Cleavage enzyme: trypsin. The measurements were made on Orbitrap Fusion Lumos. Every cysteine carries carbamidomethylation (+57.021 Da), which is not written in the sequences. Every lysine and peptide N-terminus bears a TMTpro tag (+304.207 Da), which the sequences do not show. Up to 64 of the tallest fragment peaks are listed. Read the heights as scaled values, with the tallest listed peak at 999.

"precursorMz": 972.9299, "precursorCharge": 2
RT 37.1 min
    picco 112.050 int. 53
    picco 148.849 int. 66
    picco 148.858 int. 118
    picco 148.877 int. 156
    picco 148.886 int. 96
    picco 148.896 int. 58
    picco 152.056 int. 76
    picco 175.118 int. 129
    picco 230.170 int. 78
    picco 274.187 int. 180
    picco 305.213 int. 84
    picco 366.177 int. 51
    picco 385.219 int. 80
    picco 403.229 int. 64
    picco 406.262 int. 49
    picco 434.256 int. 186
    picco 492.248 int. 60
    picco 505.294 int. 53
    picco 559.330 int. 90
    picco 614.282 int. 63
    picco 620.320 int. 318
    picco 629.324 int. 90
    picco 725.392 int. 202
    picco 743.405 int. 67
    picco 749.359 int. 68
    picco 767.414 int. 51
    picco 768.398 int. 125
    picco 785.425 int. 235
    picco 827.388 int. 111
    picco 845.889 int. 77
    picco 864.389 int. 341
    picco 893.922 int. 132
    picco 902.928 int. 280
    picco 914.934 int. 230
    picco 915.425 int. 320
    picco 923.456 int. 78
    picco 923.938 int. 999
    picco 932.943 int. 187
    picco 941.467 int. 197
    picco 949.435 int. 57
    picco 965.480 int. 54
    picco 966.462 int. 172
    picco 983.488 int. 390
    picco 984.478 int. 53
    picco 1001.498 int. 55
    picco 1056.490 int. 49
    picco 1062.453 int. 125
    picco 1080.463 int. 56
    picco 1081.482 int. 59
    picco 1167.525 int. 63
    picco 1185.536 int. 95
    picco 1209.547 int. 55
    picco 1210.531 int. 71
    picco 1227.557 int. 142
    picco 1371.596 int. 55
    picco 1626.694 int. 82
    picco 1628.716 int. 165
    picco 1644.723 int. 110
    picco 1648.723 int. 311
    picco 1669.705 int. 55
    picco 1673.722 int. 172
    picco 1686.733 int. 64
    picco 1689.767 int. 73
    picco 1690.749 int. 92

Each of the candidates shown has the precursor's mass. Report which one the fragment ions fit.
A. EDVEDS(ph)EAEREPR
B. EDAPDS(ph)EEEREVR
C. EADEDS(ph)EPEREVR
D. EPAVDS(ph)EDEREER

The answer is EADEDS(ph)EPEREVR, option C. Tally of matched b and y ions: 2 for A, 6 for B, 10 for C and 2 for D.

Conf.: almost certain, 99%
Interpreted peaks: 175.118 (y1 +R) | 274.187 (y2 +V) | 403.229 (y3 +E) | 559.330 (y4 +R) | 785.425 (y6 +PE) | 434.256 (b1 +E) | 505.294 (b2 +A) | 620.320 (b3 +D) | 749.359 (b4 +E) | 864.389 (b5 +D) | 385.219 (y3-H2O) | 767.414 (y6-H2O) | 768.398 (y6-NH3) | 983.488 (y8-H3PO4) | 492.248 (y8-H3PO4++) | 1227.557 (y10-H3PO4) | 614.282 (y10-H3PO4++) | 1062.453 (b7-H3PO4) | 406.262 (a1) | 923.938 (prec-H3PO4++) | 305.213 (tag ion)